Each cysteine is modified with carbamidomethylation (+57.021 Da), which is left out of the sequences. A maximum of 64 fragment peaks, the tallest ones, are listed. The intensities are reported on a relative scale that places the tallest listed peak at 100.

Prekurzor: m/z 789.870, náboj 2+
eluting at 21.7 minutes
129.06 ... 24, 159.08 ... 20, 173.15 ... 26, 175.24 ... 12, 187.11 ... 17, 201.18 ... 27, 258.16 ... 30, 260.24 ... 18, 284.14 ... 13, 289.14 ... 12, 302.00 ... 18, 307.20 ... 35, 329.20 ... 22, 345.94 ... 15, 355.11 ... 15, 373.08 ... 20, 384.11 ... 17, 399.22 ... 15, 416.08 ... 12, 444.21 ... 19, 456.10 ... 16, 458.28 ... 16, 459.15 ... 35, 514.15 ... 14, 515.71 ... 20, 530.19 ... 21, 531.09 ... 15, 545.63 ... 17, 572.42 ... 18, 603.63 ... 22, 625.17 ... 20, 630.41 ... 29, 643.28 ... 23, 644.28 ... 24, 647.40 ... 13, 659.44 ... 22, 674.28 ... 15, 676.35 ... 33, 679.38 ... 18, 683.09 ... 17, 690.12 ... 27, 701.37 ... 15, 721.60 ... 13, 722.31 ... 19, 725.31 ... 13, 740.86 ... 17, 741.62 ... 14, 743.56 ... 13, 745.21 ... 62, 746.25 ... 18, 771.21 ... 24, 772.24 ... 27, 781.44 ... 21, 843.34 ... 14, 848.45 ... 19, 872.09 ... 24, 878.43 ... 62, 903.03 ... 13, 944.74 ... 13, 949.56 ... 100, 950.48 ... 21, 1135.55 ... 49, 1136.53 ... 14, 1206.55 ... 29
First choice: AEGDAWASDQKLCK (0.99)
PTMs: only the fixed ones
Share of listed intensity explained: 45%
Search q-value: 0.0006
Order not fixed by the main ion series: A1-E2, S8-D9, Q10-L12, C13-K14
Peak assignments:
129.06 ... 24 = y1-H2O, 159.08 ... 20 = imm(W), 173.15 ... 26 = a2, 175.24 ... 12 = n/a, 187.11 ... 17 = n/a, 201.18 ... 27 = b2, 258.16 ... 30 = b3, 260.24 ... 18 = n/a, 284.14 ... 13 = n/a, 289.14 ... 12 = y2-H2O, 302.00 ... 18 = n/a, 307.20 ... 35 = y2, 329.20 ... 22 = n/a, 345.94 ... 15 = n/a, 355.11 ... 15 = b4-H2O, 373.08 ... 20 = b4, 384.11 ... 17 = n/a, 399.22 ... 15 = n/a, 416.08 ... 12 = a5, 444.21 ... 19 = b5, 456.10 ... 16 = n/a, 458.28 ... 16 = n/a, 459.15 ... 35 = n/a, 514.15 ... 14 = n/a, 515.71 ... 20 = n/a, 530.19 ... 21 = n/a, 531.09 ... 15 = n/a, 545.63 ... 17 = n/a, 572.42 ... 18 = n/a, 603.63 ... 22 = n/a, 625.17 ... 20 = n/a, 630.41 ... 29 = b6, 643.28 ... 23 = n/a, 644.28 ... 24 = n/a, 647.40 ... 13 = n/a, 659.44 ... 22 = y5-NH3, 674.28 ... 15 = n/a, 676.35 ... 33 = y5, 679.38 ... 18 = n/a, 683.09 ... 17 = n/a, 690.12 ... 27 = y12 2+, 701.37 ... 15 = b7, 721.60 ... 13 = n/a, 722.31 ... 19 = n/a, 725.31 ... 13 = n/a, 740.86 ... 17 = n/a, 741.62 ... 14 = n/a, 743.56 ... 13 = n/a, 745.21 ... 62 = n/a, 746.25 ... 18 = n/a, 771.21 ... 24 = n/a, 772.24 ... 27 = n/a, 781.44 ... 21 = n/a, 843.34 ... 14 = n/a, 848.45 ... 19 = n/a, 872.09 ... 24 = n/a, 878.43 ... 62 = y7, 903.03 ... 13 = n/a, 944.74 ... 13 = n/a, 949.56 ... 100 = y8, 950.48 ... 21 = y8 iso1, 1135.55 ... 49 = y9, 1136.53 ... 14 = y9 iso1, 1206.55 ... 29 = y10

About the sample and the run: Source species: Sus scrofa domesticus. Sample conditions: strain: Duroc; material: seminal plasma extracellular vesicles; method: nano-LC C18, Orbitrap Fusion Lumos, positive mode, data-dependent acquisition. The sample was digested using trypsin. Precursor fragmentation: HCD. Fragments were measured at unit resolution, so match them within 0.5 m/z.